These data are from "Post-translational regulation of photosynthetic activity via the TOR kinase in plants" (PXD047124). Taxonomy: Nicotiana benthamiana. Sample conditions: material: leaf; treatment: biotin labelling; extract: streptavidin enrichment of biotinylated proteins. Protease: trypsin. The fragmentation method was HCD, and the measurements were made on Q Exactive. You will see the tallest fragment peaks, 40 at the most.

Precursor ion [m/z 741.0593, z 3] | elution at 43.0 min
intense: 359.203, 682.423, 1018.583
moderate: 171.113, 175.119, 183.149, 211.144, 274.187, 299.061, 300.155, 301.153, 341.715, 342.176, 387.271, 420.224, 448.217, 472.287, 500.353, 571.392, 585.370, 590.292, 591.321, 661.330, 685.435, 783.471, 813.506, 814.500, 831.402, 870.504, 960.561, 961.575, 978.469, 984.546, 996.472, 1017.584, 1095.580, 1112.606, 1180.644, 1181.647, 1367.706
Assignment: FGSGVAAASTFLQNSTPLIPSR
Estimated probability: 0.99
PTMs: none | Molecular formula: C99H157N27O31 | Error: +1.0 ppm | Backbone bonds with an ion: 13 of 21 | Measured neutral mass: 2220.156 Da | Residues the ladder does not order: F1-V5, S9-F11, P20-S21
Peak labels: 682.423 y6 | 359.203 y3 | 984.546 y9 | 783.471 y7 | 870.504 y8 | 175.119 y1 | 472.287 y4 | 341.715 y6(2+) | 211.144 internal PL | 420.224 a5 | 1112.606 y10 | 1095.580 y10-NH3 | 183.149 internal PL-CO | 342.176 y3-NH3 | 978.469 b11-H2O | 585.370 y5 | 448.217 b5 | 661.330 b8 | 831.402 b10-H2O | 590.292 b7 | 996.472 b11
Looks chimeric with: LGEYGFQNALIVR/2 at m/z 740.40, with 171.113 b2 | 274.187 y2 | 300.155 b3 | 387.271 y3 | 500.353 y4 | 571.392 y5 | 685.435 y6 | 960.561 y8 | 1017.584 y9 | 1180.644 y10